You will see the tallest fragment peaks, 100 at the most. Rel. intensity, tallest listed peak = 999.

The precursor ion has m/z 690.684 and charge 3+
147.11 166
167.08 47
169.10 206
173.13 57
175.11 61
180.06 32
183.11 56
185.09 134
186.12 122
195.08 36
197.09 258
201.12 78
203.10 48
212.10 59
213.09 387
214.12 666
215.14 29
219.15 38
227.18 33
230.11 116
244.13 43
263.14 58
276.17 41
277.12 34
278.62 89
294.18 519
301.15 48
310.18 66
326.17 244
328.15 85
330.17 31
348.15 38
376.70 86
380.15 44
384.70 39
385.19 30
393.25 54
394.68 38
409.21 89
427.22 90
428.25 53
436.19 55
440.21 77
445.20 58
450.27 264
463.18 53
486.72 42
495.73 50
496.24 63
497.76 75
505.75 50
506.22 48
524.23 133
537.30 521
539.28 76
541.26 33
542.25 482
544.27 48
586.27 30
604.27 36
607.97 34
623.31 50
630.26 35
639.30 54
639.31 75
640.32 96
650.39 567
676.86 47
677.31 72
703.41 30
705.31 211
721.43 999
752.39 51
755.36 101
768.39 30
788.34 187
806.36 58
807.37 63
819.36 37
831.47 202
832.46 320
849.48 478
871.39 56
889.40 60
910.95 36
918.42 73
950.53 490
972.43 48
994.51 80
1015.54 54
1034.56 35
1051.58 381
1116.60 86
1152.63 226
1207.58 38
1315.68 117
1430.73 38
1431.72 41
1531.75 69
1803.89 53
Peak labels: 147.11 (y1), 173.13 (int LS-CO), 175.11 (int TT-CO), 183.11 (int LS-H2O), 185.09 (int PD-CO), 186.12 (a2), 197.09 (b2-NH3), 201.12 (int LS), 203.10 (int TT), 212.10 (int NP), 213.09 (int PD), 214.12 (b2), 215.14 (int LT), 230.11 (int TQ), 244.13 (int SGV), 276.17 (y2-H2O), 294.18 (y2), 301.15 (int TQA), 326.17 (int PDL), 330.17 (int DLT), 380.15 (int TDY), 393.25 (y3), 427.22 (int PDLT), 440.21 (int NPDL), 450.27 (y4), 537.30 (y5), 539.28 (b5), 542.25 (int PDLTD), 650.39 (y6), 703.41 (y7-H2O), 705.31 (int PDLTDY), 721.43 (y7), 755.36 (b7), 831.47 (y8-H2O), 832.46 (y8-NH3), 849.48 (y8), 918.42 (b8), 950.53 (y9), 1051.58 (y10), 1152.63 (y11), 1315.68 (y12)
Putative peptide: VNPDLTDYTTTQALSGVFK
Match confidence: 99%
Molecular formula: C92H144N22O32
Calculated monoisotopic mass: 2069.0317 Da
Intensity explained: 72%
Bond coverage: 14 of 18
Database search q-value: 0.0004
Precursor neutral mass: 2069.030 Da

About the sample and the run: The sample derives from Flavobacterium johnsoniae. Recorded for this sample: strain: CJ1827 (streptomycin-resistant derivative of ATCC 17061); material: cell lysate; medium: Casitone Yeast Extract (CYE); extract: anti-GFP co-immunoprecipitation after DSSO cross-linking. Proteolysis: trypsin. Source instrument: Q Exactive Plus. Where isotope peaks gave a fragment's charge, it was converted to its singly charged m/z.